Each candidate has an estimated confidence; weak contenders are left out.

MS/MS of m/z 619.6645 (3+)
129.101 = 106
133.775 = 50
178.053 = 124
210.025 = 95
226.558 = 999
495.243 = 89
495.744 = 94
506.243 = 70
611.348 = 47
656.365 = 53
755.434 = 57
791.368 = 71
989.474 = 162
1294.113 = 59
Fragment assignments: 506.243 -> y4; 989.474 -> y9; 495.243 -> y9^2; 656.365 -> b6; 755.434 -> b7; 129.101 -> y1-18; 495.744 -> y9^2 isotope
Best hit: EKGVELVIPTDAVC(+57.02)AQK
Estimated confidence: 90%
Intensity explained: 30% | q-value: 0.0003 | Protein: Phosphoglycerate kinase (pgk, A0ABX5QUW8) | Organism: Fervidobacterium changbaicum | Observed mass: 1855.972 Da

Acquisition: The sample analysed here came from Fervidobacterium changbaicum. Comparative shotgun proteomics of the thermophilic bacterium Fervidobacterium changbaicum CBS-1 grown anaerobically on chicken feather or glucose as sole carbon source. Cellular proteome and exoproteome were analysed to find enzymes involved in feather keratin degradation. The sample: strain: CBS-1; genome: CP026721. Digest: trypsin. The mass spectrometer used for acquisition was Orbitrap Exploris 480.